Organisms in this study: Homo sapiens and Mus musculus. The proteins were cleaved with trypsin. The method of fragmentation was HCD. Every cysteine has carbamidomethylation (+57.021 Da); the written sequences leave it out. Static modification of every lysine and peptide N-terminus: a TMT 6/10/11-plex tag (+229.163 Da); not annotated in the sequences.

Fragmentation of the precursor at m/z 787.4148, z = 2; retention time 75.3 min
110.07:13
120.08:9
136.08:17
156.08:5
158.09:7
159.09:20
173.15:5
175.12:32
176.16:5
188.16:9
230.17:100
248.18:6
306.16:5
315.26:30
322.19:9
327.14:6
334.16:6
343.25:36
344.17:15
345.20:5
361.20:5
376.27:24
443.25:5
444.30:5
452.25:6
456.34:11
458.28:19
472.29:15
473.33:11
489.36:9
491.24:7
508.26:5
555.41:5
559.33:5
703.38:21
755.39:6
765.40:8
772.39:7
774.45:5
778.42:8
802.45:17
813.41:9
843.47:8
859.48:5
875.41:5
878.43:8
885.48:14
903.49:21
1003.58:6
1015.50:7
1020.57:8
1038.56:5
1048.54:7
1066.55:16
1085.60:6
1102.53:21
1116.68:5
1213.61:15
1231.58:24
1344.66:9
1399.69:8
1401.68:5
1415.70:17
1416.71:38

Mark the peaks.
  175.12 y1
  361.20 y2
  508.26 y3
  1015.50 y8
  1102.53 y9
  1231.58 y10
  343.25 b1
  472.29 b2
  559.33 b3
  703.38 b5
  802.45 b6
  903.49 b7
  1066.55 b8
  1399.69 b10
  158.09 y1-NH3
  344.17 y2-NH3
  491.24 y3-NH3
  885.48 b7-H2O
  1048.54 b8-H2O
  315.26 a1
  444.30 a2
  774.45 a6
  1038.56 a8
  306.16 FW-CO internal
  334.16 FW internal
  120.08 imm(F)
  136.08 imm(Y)
  159.09 imm(W)
  230.17 intact tag

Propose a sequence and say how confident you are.
1. IESSGVTYFWR [almost certain]

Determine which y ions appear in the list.
y1, y2, y3, y8, y9 and y10.

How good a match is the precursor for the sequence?
m/z calculated: 787.4142. Resulting error: +0.7 ppm.

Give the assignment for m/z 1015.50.
For m/z 1015.50, the assignment is y8: the last 8 residues (SGVTYFWR), charge 1+.

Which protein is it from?
General transcription factor 3C polypeptide 4 (GTF3C4, Q9UKN8, Homo sapiens), residues 565 to 575; the same sequence is also encoded elsewhere (other genes: 1).